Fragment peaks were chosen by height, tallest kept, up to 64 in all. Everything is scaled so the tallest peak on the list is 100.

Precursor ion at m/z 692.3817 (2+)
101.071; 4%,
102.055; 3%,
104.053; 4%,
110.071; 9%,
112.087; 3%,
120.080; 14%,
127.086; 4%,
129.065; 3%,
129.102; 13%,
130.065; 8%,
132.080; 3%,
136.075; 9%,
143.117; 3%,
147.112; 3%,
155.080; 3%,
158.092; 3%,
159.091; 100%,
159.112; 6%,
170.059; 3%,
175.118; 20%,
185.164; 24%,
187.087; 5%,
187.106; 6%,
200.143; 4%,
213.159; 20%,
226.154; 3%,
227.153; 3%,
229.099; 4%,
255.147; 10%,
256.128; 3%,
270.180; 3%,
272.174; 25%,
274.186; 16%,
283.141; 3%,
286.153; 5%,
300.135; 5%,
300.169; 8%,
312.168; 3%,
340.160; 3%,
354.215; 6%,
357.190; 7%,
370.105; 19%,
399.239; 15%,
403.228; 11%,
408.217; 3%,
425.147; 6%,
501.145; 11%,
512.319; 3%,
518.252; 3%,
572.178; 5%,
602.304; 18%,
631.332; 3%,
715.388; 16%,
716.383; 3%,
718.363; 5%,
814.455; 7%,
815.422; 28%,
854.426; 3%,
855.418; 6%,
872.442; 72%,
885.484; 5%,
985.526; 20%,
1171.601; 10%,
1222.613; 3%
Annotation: y1 175.118; y2 274.186; y3 403.228; y4 518.252; y5 631.332; y6 718.363; y7 815.422; y7++ 408.217; y8 872.442; y9 985.526; y10 1171.601; b2 213.159; b3 399.239; b4 512.319; y1-NH3 158.092; y8-H2O 854.426; y8-NH3 855.418; a2 185.164; internal GP-CO 127.086; internal GP 155.080; internal WL-CO 272.174; internal VW 286.153; internal WL 300.169; internal WLG 357.190; immonium E 102.055; immonium R-NH3 112.087; immonium W 159.091
Peptide: LVWLGPSLDEVR, 99%
Modified residues: none
Monoisotopic mass: 1382.7558 Da
Cleavages seen: 10 of 11
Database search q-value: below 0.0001
Neutral mass: 1382.749 Da

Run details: The sample was taken from Nitrospira moscoviensis. Conditions of this sample: run type: fraction series; strain: M-1; genome: NZ_CP011801.1; material: cells; medium: NOB mineral salts medium with nitrite; setting: membrane bioreactor, steady state; extract: soluble protein fraction, high pH reversed-phase fractionated; fraction: high pH fraction 6. Proteolysis: trypsin. Measurements were performed with Q Exactive as the instrument.